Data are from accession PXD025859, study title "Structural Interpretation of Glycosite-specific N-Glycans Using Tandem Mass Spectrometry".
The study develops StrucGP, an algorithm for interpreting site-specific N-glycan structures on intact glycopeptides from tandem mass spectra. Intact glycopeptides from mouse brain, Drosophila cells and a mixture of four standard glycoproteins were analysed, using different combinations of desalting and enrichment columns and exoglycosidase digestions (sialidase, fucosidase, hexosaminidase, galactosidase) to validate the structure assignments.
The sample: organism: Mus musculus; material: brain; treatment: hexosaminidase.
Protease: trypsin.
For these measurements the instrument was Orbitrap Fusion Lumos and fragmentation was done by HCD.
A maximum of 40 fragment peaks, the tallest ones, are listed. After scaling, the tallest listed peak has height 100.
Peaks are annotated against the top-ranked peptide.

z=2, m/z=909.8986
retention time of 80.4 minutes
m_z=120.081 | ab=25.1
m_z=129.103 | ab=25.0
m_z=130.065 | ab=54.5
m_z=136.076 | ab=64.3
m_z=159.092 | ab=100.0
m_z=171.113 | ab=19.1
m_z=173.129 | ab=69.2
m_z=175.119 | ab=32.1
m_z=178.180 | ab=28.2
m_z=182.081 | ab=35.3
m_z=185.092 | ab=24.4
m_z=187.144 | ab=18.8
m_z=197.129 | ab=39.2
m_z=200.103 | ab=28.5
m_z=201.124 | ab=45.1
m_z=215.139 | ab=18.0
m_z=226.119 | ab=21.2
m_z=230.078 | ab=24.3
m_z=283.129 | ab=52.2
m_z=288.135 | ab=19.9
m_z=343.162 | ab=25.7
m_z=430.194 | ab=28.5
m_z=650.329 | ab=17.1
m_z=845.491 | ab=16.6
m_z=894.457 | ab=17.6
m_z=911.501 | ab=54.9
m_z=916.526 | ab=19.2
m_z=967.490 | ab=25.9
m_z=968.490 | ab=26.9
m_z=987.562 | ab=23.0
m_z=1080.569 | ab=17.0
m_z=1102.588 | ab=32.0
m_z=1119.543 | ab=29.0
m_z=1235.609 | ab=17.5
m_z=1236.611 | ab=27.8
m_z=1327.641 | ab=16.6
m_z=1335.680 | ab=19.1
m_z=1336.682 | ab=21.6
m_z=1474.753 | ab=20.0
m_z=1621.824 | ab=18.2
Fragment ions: y1 182.08, y2 283.13, b2 201.12, b4 430.19, a2 173.13, NDL internal 343.16, imm(Y) 136.08, imm(W) 159.09
Peptide call: TVNDLEDSYGQQWTY (0.80)